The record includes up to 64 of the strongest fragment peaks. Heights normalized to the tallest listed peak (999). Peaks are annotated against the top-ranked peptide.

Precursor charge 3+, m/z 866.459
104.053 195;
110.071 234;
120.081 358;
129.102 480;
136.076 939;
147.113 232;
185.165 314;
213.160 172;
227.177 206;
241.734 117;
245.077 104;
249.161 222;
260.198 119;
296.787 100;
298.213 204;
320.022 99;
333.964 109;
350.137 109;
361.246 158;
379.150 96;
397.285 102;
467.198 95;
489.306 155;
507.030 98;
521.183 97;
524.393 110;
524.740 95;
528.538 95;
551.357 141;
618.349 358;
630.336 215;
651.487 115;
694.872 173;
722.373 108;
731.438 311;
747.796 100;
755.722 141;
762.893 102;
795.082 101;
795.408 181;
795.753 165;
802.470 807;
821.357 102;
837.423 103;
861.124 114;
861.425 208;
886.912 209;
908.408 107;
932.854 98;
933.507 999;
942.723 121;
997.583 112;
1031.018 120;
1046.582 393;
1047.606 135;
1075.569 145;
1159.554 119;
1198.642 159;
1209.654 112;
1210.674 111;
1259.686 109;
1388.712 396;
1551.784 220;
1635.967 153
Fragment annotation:
mz,ion
147.113,y1
260.198,y2
361.246,y3
489.306,y4
618.349,y5
731.438,y6
802.470,y7
933.507,y8
1046.582,y9
1209.654,y10
213.160,b2
997.583,b9
1259.686,b11
630.336,b11^2+
1388.712,b12
1551.784,b13
129.102,y1-18
551.357,b5-17
185.165,a2
245.077,internal-DE
104.053,imm. M
120.081,imm. F
136.076,imm. Y
Peptide call: LVKVQLSNDFDEYIMAIEQTIK
How sure: near certain
Monoisotopic mass: 2596.3458 Da; Matched intensity: 58%; From protein: Complement C3 (C3, P01024); Position in protein: 1549-1570; Species: Homo sapiens; Order not shown by the fragments: L1-V2, K3-D9, F10-D11

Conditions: In terms of species, the sample is from Homo sapiens. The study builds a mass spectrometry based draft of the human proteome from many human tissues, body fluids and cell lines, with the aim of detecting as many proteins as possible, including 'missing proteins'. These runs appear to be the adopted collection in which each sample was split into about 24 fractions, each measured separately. The proteins were cleaved with trypsin. Fragmentation used: HCD.